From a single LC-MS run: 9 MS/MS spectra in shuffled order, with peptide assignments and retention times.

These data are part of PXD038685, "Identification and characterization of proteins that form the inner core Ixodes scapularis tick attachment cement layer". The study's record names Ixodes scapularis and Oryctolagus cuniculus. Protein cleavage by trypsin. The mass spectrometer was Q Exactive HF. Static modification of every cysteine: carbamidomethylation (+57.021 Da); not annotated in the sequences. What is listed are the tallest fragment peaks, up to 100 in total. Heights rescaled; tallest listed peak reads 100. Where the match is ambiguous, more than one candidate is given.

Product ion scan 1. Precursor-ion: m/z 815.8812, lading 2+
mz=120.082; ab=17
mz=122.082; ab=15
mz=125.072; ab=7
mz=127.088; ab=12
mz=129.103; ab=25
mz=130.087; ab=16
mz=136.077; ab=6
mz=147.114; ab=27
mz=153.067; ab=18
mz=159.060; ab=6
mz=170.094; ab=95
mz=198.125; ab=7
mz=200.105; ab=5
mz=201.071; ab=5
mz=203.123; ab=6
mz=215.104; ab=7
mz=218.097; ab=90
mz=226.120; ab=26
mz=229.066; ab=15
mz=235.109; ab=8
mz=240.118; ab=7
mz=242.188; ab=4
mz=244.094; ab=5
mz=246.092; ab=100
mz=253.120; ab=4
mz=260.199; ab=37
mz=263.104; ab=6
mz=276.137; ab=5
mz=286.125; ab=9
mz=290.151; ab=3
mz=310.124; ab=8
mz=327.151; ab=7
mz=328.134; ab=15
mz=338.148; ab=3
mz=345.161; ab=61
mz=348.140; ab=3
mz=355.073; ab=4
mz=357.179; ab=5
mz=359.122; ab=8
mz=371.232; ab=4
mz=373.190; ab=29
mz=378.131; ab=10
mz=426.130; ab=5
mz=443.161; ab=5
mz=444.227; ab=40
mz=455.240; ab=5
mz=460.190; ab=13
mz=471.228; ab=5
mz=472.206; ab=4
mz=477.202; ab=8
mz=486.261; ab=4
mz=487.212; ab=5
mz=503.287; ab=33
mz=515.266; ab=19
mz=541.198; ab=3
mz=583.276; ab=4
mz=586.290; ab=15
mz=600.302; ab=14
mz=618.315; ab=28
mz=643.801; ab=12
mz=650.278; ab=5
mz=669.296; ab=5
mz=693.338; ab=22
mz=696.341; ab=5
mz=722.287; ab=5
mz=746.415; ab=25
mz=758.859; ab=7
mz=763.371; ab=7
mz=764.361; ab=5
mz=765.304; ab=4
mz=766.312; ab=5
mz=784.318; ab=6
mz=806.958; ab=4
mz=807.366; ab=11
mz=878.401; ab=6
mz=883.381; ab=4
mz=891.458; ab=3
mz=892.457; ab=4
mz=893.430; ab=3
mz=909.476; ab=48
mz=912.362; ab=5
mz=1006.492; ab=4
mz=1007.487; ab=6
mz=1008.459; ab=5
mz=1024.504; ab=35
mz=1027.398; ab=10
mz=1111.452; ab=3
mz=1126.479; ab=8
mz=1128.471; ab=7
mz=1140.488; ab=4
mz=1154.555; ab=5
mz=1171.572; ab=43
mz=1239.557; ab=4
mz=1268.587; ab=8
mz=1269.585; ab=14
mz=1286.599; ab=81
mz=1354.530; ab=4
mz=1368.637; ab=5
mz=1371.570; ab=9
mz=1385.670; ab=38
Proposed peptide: NMVDFDYKDNEIK
Probability correct: 99%
Interpreted peaks:
ion	m/z
immonium F	120.082
y1-H2O	129.103
y1-NH3	130.087
immonium Y	136.077
y1	147.114
internal-VD	215.104
a2	218.097
b2-NH3	229.066
internal-DF-CO	235.109
y2-H2O	242.188
internal-NE	244.094
b2	246.092
y2	260.199
internal-DF	263.104
b3-H2O	327.151
b3-NH3	328.134
b3	345.161
internal-NEI	357.179
internal-DNE	359.122
y3-H2O	371.232
internal-DFD	378.131
b4-NH3	443.161
y7 2+	455.240
b4	460.190
internal-DNEI	472.206
internal-VDFD	477.202
y4-NH3	486.261
y4	503.287
internal-DFDY	541.198
y9 2+	586.290
y5-H2O	600.302
y5	618.315
y10 2+	643.801
y11 2+	693.338
b6	722.287
y6	746.415
y12 2+	758.859
parent-NH3 2+	807.366
y7-H2O	891.458
y7	909.476
y8-H2O	1006.492
y8	1024.504
b9-NH3	1111.452
b9	1128.471
y9-NH3	1154.555
y9	1171.572
y10-H2O	1268.587
y10-NH3	1269.585
y10	1286.599
b11-NH3	1354.530
y11-NH3	1368.637
b11	1371.570
y11	1385.670
Eluted at 74.1 min

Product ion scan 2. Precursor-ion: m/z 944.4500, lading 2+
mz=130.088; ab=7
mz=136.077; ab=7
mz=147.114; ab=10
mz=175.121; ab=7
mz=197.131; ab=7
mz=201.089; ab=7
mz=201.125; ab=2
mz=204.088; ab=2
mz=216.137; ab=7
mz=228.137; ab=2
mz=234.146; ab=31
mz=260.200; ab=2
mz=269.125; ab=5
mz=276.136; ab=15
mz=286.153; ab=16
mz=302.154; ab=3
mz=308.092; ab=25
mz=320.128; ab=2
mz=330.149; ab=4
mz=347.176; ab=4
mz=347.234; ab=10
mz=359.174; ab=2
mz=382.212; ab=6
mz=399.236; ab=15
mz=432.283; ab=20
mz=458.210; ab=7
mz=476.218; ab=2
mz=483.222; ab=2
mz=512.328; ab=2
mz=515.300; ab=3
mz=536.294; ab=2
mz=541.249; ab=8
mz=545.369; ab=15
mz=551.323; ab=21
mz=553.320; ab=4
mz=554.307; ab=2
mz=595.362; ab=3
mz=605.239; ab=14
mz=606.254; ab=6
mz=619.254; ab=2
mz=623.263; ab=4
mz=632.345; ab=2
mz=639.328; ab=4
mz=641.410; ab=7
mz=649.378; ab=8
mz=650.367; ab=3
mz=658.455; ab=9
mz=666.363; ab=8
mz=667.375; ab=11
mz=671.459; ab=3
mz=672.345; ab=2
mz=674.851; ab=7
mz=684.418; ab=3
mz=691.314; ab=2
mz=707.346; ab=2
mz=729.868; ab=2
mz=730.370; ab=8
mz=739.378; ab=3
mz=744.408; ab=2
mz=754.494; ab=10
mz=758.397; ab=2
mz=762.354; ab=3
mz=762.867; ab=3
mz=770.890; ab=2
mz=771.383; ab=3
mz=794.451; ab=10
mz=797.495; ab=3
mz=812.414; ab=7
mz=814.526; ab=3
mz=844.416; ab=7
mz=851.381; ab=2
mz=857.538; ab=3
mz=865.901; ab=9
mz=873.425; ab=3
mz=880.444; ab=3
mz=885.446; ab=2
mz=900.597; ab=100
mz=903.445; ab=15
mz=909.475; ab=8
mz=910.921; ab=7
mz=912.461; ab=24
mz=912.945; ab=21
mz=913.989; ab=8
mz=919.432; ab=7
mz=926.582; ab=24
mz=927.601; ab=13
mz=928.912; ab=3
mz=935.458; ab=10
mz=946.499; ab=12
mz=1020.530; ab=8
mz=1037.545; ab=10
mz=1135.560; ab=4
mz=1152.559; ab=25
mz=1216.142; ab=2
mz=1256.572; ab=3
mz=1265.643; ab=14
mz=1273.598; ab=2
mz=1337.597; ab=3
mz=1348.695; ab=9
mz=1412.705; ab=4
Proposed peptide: EAFQM[+15.9949]IDQDKDGFISK
Probability correct: 99%
Interpreted peaks:
ion	m/z
y1-NH3	130.088
y1	147.114
b2	201.089
y2-H2O	216.137
y2	234.146
internal-DGF	320.128
b3-H2O	330.149
internal-AFQ	347.176
y3	347.234
b4-H2O	458.210
b4	476.218
y5	551.323
b5-H2O	605.239
b5	623.263
y6	666.363
b6-CH4SO	672.345
y13-NH3 2+	762.354
y13 2+	770.890
y7	794.451
y14-CH4SO 2+	812.414
y14 2+	844.416
b7	851.381
y8	909.475
parent-H2O 2+	935.458
y9	1037.545
y10	1152.559
y11	1265.643
b11	1337.597
y12-CH4SO	1348.695
y12	1412.705
Eluted at 71.5 min

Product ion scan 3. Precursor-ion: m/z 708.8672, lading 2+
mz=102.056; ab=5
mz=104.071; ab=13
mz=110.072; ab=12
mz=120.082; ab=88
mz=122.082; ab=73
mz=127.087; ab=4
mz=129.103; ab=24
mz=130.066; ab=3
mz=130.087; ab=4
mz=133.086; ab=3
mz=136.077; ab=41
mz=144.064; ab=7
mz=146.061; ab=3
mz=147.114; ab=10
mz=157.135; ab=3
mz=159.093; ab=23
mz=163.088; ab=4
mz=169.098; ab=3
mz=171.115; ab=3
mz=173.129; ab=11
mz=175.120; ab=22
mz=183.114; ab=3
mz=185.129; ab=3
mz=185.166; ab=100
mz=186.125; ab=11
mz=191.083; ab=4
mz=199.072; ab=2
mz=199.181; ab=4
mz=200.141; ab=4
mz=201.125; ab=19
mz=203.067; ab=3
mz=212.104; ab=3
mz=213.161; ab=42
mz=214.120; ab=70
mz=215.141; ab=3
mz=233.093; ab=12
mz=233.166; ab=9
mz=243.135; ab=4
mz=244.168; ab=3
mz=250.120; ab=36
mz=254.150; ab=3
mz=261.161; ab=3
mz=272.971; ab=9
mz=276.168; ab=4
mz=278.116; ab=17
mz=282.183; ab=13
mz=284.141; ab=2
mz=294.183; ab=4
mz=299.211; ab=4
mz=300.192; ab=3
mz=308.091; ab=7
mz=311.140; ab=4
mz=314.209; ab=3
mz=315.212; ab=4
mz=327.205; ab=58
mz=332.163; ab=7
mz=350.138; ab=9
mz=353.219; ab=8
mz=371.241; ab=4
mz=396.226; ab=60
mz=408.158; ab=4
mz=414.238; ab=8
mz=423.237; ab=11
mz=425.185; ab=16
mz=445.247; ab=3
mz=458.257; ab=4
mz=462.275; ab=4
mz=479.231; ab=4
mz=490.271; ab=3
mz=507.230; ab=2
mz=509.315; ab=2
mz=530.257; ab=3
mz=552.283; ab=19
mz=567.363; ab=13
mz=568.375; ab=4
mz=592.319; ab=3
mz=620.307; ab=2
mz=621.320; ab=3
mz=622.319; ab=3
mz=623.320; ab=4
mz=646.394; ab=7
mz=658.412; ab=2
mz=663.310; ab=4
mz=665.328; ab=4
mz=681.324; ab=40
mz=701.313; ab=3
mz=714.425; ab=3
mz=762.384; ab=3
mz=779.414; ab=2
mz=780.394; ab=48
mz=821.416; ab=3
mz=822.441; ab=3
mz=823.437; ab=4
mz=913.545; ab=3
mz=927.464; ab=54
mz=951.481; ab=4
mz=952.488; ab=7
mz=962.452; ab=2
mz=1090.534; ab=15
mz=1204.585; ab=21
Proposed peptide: LVNYFVEEFTR
Probability correct: 99%
Interpreted peaks:
ion	m/z
immonium E	102.056
immonium F	120.082
immonium Y	136.077
y1	175.120
a2	185.166
internal-VN-CO	186.125
b2	213.161
internal-VN	214.120
internal-NY-CO	250.120
y2	276.168
internal-NY	278.116
a3	299.211
internal-YF	311.140
b3	327.205
y5-H2O 2+	332.163
y3	423.237
internal-NYF	425.185
a4	462.275
b4	490.271
y4	552.283
b5-NH3	620.307
y5-H2O	663.310
y5	681.324
y6-H2O	762.384
y6	780.394
y7	927.464
y8	1090.534
y9	1204.585
Eluted at 108.9 min

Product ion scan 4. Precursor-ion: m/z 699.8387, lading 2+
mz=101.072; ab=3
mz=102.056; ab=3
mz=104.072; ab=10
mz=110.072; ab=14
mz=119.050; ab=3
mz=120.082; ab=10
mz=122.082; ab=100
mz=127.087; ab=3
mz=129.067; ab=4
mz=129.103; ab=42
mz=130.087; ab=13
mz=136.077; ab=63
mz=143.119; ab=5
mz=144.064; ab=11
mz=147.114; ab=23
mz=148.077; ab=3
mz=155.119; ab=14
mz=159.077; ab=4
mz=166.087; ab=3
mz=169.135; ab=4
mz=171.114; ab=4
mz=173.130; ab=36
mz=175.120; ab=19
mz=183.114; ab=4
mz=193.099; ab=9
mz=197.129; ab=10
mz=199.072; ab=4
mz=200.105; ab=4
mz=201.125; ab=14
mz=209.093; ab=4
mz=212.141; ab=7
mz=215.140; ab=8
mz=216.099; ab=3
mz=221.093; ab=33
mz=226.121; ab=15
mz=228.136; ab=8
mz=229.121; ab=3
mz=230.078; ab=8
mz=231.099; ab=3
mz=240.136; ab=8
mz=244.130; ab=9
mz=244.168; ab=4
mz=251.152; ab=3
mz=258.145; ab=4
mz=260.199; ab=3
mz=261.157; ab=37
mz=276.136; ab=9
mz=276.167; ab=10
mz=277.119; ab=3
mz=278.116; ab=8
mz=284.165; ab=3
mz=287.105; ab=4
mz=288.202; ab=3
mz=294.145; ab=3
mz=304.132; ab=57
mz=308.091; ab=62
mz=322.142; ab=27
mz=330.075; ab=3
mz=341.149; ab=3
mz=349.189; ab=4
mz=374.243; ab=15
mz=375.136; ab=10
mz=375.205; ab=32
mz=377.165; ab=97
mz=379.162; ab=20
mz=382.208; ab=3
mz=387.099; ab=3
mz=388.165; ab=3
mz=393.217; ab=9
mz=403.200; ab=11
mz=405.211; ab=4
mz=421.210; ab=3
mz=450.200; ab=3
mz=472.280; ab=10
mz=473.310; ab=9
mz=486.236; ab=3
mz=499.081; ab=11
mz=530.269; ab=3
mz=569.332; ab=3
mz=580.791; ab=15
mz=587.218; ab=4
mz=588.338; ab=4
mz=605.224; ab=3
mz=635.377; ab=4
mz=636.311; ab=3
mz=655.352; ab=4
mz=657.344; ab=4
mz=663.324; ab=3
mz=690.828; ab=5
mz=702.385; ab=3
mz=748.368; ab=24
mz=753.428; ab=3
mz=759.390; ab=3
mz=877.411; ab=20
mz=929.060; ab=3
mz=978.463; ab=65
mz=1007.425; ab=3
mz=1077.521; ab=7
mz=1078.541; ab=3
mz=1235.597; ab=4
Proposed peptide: YGTVTECDVINK
Probability correct: 99%
Interpreted peaks:
ion	m/z
immonium E	102.056
y1-H2O	129.103
y1-NH3	130.087
immonium Y	136.077
y1	147.114
a2	193.099
b2	221.093
internal-GTV-H2O	240.136
y2-NH3	244.130
internal-GTV	258.145
y2	261.157
a3	294.145
b3-H2O	304.132
b3	322.142
y3	374.243
internal-CDV	375.136
a4	393.217
b4-H2O	403.200
b4	421.210
y4	473.310
y9-H2O 2+	530.269
y10-H2O 2+	580.791
y5	588.338
parent-H2O 2+	690.828
y6	748.368
y7	877.411
y8	978.463
b9-H2O	1007.425
y9	1077.521
y11	1235.597
Eluted at 59.6 min

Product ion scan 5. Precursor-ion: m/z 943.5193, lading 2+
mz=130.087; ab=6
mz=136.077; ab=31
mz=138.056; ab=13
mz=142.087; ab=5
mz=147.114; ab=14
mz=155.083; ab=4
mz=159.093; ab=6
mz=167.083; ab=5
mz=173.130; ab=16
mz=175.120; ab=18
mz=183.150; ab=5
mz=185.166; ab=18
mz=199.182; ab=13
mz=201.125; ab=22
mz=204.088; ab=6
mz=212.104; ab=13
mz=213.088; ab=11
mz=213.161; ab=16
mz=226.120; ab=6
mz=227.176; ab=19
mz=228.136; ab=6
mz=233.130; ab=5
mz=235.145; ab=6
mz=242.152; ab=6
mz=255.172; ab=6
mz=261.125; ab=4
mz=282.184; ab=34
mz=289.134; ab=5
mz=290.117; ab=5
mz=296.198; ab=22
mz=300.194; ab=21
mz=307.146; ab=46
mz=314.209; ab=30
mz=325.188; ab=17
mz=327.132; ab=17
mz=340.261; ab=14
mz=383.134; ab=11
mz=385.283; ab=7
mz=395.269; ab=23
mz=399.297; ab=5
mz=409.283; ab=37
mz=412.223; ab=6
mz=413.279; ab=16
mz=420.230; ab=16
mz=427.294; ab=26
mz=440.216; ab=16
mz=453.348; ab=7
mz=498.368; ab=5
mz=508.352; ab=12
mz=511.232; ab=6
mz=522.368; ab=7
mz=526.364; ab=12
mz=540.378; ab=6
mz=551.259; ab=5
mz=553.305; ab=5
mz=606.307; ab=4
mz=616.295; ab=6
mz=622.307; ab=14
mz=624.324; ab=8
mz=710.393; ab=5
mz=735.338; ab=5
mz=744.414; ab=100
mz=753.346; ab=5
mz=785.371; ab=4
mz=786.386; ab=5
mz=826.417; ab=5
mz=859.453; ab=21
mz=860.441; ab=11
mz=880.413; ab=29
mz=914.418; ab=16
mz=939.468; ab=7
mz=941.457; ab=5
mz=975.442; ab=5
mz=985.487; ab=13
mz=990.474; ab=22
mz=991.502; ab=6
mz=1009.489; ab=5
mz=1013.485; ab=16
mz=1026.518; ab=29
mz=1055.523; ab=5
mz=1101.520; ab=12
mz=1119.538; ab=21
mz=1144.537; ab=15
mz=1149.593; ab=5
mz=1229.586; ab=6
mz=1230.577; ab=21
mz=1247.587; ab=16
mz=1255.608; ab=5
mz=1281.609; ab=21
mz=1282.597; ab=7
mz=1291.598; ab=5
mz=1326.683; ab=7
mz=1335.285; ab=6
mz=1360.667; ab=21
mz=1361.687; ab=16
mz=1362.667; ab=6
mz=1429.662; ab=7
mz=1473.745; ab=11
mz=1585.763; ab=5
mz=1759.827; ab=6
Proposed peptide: LVSLLLQEMDPNLICK
Probability correct: 99%
Interpreted peaks:
ion	m/z
y1-NH3	130.087
y1	147.114
a2	185.166
b2	213.161
b3-H2O	282.184
y2-H2O	289.134
y2-NH3	290.117
internal-SLL-H2O	296.198
b3	300.194
y2	307.146
internal-SLL	314.209
internal-PNL	325.188
internal-DPN	327.132
internal-LLL	340.261
a4	385.283
b4-H2O	395.269
b4	413.279
y3	420.230
internal-SLLL	427.294
internal-DPNL	440.216
a5	498.368
b5-H2O	508.352
b5	526.364
y9-H2O 2+	551.259
y6	744.414
y8	990.474
y9-H2O	1101.520
y10	1247.587
y11	1360.667
y12	1473.745
Eluted at 116.1 min

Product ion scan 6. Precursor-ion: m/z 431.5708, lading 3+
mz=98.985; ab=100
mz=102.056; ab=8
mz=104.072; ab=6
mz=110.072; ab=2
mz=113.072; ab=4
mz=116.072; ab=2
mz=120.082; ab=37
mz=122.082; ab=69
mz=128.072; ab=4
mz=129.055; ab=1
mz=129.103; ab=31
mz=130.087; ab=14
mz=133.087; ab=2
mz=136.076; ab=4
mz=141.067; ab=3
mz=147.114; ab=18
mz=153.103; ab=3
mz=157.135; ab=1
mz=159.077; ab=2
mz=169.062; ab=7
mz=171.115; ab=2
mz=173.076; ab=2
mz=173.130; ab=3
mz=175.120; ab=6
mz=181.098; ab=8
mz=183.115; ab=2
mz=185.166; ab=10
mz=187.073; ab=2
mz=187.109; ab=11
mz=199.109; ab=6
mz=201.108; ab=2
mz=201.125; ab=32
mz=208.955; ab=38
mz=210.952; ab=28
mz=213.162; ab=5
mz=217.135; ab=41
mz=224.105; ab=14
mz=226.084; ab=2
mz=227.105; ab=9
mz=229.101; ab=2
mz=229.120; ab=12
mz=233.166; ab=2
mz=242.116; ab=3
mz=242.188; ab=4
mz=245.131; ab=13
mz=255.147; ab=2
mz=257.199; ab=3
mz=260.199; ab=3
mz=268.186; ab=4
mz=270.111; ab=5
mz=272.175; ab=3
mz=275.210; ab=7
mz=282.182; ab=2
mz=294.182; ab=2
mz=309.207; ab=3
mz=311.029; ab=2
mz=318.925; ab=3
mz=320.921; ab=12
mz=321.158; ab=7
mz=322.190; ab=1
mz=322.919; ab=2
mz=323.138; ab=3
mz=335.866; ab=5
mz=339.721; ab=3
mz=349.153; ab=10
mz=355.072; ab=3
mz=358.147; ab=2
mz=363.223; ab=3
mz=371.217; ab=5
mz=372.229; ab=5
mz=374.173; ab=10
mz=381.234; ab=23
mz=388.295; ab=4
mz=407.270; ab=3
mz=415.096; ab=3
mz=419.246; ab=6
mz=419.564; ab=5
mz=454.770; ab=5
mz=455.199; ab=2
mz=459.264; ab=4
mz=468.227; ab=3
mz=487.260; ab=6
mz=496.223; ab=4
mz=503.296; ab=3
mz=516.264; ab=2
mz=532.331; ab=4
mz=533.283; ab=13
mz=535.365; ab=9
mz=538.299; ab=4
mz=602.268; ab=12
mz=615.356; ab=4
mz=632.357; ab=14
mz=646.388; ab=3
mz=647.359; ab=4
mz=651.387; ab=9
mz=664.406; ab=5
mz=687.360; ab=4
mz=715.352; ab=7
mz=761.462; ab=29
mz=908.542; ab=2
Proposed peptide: EGTPFPEFIKK
Probability correct: 99%
Interpreted peaks:
ion	m/z
a1	102.056
immonium F	120.082
y1-H2O	129.103
y1-NH3	130.087
y1	147.114
a2	159.077
b2-H2O	169.062
b2	187.073
y2-H2O	257.199
y4 2+	268.186
b3-H2O	270.111
y2	275.210
y8 3+	335.866
y6-H2O 2+	372.229
internal-FPE	374.173
y6 2+	381.234
y3	388.295
y7 2+	454.770
internal-PEFI	487.260
y8 2+	503.296
y4	535.365
internal-PEFIK	615.356
y5	664.406
y6	761.462
Eluted at 80.0 min

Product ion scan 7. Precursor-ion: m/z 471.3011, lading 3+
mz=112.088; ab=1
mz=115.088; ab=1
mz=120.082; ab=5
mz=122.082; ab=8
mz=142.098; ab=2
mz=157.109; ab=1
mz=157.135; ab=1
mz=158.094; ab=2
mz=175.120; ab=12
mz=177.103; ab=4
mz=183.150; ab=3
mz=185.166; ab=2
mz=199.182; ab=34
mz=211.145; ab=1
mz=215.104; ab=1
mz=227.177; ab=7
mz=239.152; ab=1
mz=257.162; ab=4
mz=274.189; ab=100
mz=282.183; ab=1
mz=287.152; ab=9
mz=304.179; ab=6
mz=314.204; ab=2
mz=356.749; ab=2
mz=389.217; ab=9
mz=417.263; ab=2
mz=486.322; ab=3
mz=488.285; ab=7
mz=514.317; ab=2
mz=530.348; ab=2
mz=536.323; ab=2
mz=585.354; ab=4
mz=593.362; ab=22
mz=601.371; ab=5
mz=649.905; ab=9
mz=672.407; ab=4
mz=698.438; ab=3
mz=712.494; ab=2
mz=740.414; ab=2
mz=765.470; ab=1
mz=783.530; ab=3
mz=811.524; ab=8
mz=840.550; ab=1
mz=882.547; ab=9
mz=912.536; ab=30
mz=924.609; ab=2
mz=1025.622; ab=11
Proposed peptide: LLFRPIALVDVR
Probability correct: 99%
Interpreted peaks:
ion	m/z
immonium R-NH3	112.088
immonium F	120.082
y1-H2O	157.109
y1-NH3	158.094
y1	175.120
internal-PI-CO	183.150
a2	199.182
internal-PI	211.145
internal-VD	215.104
b2	227.177
y2-NH3	257.162
y2	274.189
internal-PIA	282.183
internal-FR	304.179
b5 2+	314.204
y3	389.217
internal-LFR	417.263
y4	488.285
internal-LFRP	514.317
b4	530.348
y10 2+	593.362
y5	601.371
y11 2+	649.905
y6	672.407
a7	783.530
b7	811.524
y8	882.547
b8	924.609
Eluted at 106.0 min

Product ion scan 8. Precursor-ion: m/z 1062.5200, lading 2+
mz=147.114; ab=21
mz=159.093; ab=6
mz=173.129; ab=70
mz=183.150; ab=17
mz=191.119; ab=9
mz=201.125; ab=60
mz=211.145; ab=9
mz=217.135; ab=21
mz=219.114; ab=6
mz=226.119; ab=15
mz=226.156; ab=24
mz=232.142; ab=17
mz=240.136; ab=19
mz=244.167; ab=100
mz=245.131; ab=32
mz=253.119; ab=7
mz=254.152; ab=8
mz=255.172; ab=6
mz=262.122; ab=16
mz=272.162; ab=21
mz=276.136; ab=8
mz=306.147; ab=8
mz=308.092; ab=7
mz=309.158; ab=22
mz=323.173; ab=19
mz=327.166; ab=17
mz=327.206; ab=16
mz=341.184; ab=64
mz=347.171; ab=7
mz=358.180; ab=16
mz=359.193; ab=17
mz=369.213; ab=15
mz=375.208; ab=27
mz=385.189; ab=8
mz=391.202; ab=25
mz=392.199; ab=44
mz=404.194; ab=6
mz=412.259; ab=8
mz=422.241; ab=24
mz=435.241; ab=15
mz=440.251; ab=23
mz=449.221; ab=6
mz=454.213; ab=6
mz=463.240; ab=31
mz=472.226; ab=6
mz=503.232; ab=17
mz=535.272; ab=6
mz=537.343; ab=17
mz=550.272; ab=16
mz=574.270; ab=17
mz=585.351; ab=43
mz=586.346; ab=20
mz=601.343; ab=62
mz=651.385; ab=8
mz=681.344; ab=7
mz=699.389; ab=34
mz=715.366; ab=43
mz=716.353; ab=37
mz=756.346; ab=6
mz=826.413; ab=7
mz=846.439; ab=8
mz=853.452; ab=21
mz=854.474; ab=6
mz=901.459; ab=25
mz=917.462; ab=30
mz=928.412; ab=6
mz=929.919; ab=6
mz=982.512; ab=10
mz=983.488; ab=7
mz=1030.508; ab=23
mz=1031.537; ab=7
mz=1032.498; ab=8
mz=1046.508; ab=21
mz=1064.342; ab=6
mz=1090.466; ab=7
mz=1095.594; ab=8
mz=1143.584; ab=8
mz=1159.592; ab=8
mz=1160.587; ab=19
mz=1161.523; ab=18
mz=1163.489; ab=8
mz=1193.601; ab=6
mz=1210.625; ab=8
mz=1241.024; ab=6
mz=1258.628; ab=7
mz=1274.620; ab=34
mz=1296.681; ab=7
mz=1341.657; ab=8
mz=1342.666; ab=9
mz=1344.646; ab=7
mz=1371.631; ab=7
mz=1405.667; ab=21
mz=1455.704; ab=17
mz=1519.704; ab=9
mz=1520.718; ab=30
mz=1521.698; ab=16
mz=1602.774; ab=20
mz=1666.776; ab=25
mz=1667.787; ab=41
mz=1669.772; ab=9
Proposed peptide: SIASVFNMDLEAM[+15.9949]NPIMPK
Probability correct: 98%
Interpreted peaks:
ion	m/z
y1	147.114
a2	173.129
b2	201.125
y2-H2O	226.156
y2	244.167
b3-H2O	254.152
b3	272.162
b4-H2O	341.184
y3-NH3	358.180
b4	359.193
y3	375.208
b5-H2O	440.251
internal-M[+15.9949]NPI	472.226
y5	585.351
y6	699.389
y8	917.462
y9-CH4SO	982.512
y9	1046.508
y10-CH4SO	1095.594
y10	1159.592
y11-CH4SO	1210.625
y11	1274.620
y12-CH4SO	1341.657
y12-CH4SO 13C	1342.666
y12	1405.667
y13-CH4SO	1455.704
y13	1519.704
y14-CH4SO	1602.774
y14	1666.776
y14 13C	1667.787
Eluted at 124.5 min

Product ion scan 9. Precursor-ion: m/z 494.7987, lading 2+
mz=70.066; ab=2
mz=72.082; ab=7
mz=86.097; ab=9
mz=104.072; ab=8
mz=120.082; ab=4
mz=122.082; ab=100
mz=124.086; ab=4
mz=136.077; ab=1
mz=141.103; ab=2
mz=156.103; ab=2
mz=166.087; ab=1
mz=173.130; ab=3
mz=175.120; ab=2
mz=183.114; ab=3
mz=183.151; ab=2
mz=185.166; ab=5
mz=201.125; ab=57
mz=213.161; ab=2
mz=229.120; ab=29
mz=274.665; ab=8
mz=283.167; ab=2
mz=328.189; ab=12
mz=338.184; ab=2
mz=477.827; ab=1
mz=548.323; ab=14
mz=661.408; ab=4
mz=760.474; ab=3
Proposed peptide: DIVLPIYR
Probability correct: 99%
Interpreted peaks:
ion	m/z
immonium P	70.066
immonium V	72.082
immonium L/I	86.097
immonium Y	136.077
y1	175.120
internal-IV-CO	185.166
a2	201.125
internal-IV	213.161
b2	229.120
y4 2+	274.665
b3	328.189
y2	338.184
y4	548.323
y5	661.408
y6	760.474
Eluted at 94.0 min